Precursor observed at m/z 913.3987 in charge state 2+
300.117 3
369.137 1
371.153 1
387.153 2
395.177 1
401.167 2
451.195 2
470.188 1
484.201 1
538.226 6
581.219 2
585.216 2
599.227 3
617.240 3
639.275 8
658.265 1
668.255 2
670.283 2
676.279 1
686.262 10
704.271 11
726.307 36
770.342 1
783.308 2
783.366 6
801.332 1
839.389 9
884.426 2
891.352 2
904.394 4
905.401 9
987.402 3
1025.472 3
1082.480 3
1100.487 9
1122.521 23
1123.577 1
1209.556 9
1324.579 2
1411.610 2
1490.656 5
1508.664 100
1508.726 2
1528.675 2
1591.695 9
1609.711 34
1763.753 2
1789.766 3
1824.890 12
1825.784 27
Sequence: TDTPSDSPWISTSGSC(+57.02)K
Confidence: firm
Molecular formula: C75H116N20O31S
Intensity explained: 87%
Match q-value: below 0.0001
Neutral mass: 1824.783 Da
Order not shown by the fragments: T1-D2, G14-K17
Matched peaks: {"b3-H2O": 300.117, "internal PSDS": 387.153, "internal DTPS": 401.167, "y4": 451.195, "b5-H2O": 484.201, "y5": 538.226, "b6-H2O": 599.227, "b6": 617.240, "y6": 639.275, "internal PSDSPW": 670.283, "a7": 676.279, "b7-H2O": 686.262, "b7": 704.271, "y7": 726.307, "b8-H2O": 783.308, "b8": 801.332, "y8": 839.389, "parent-H2O++": 904.394, "b9": 987.402, "y9": 1025.472, "b10-H2O": 1082.480, "b10": 1100.487, "y10": 1122.521, "y11": 1209.556, "y12": 1324.579, "y13": 1411.610, "y14-H2O": 1490.656, "y14": 1508.664, "y15-H2O": 1591.695, "y15": 1609.711, "parent": 1825.784}

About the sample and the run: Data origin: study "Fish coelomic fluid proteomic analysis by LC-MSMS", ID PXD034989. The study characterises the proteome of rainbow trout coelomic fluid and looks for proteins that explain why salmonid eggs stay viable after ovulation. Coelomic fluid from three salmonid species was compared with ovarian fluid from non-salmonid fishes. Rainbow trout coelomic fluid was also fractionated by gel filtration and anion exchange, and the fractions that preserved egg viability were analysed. The proteins underwent trypsin digestion. Instrument | timsTOF Pro.